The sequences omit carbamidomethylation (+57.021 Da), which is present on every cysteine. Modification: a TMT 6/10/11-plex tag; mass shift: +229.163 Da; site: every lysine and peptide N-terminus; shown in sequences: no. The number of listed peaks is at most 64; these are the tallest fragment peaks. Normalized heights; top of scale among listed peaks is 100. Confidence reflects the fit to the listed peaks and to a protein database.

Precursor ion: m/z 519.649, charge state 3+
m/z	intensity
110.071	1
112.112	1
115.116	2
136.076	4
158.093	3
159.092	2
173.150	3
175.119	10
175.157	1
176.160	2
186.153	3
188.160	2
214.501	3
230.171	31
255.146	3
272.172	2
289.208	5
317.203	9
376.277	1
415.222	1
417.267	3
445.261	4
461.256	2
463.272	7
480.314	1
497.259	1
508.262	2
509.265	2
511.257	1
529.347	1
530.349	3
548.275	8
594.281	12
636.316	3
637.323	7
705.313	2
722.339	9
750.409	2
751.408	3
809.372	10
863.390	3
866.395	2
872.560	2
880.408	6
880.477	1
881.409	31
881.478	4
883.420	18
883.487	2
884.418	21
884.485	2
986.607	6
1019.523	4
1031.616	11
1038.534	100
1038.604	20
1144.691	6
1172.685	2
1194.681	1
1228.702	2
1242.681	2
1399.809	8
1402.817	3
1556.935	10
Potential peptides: {"VGKENWLPR": 0.90}
Modifications: only the fixed ones
Elemental formula: C66[13C]8H119N17[15N]2O17
Intensity explained: 18%
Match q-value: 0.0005
Organism: Homo sapiens
Observed mass: 1555.925 Da
Order taken from the database: G2-E4
Matched peaks:
110.071	1	?
112.112	1	?
115.116	2	?
136.076	4	?
158.093	3	y1-NH3+
159.092	2	imm(W)
173.150	3	?
175.119	10	y1+
175.157	1	?
176.160	2	?
186.153	3	?
188.160	2	?
214.501	3	?
230.171	31	tag ion
255.146	3	y2-NH3+
272.172	2	y2+
289.208	5	?
317.203	9	?
376.277	1	?
415.222	1	?
417.267	3	?
445.261	4	?
461.256	2	?
463.272	7	?
480.314	1	?
497.259	1	?
508.262	2	?
509.265	2	?
511.257	1	?
529.347	1	?
530.349	3	?
548.275	8	?
594.281	12	?
636.316	3	?
637.323	7	?
705.313	2	?
722.339	9	?
750.409	2	?
751.408	3	?
809.372	10	?
863.390	3	?
866.395	2	?
872.560	2	b4+
880.408	6	?
880.477	1	?
881.409	31	?
881.478	4	?
883.420	18	?
883.487	2	?
884.418	21	?
884.485	2	?
986.607	6	b5+
1019.523	4	?
1031.616	11	?
1038.534	100	?
1038.604	20	?
1144.691	6	a6+
1172.685	2	b6+
1194.681	1	?
1228.702	2	y8+
1242.681	2	?
1399.809	8	?
1402.817	3	?
1556.935	10	p+

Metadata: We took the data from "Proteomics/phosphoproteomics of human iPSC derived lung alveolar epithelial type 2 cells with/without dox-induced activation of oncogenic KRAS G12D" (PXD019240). This one is from Homo sapiens. Sample conditions: strain: iPSC line with NKX2-1 GFP and SFTPC tdTomato reporters; material: iPSC-derived alveolar epithelial type 2 cells; genotype: doxycycline-inducible KRAS G12D in AAVS1; extract: whole proteome; tmt mix: doxycycline vs vehicle. Digestion of the proteins employed trypsin. Instrument | Q Exactive HF-X. Where isotope peaks gave a fragment's charge, it was converted to its singly charged m/z.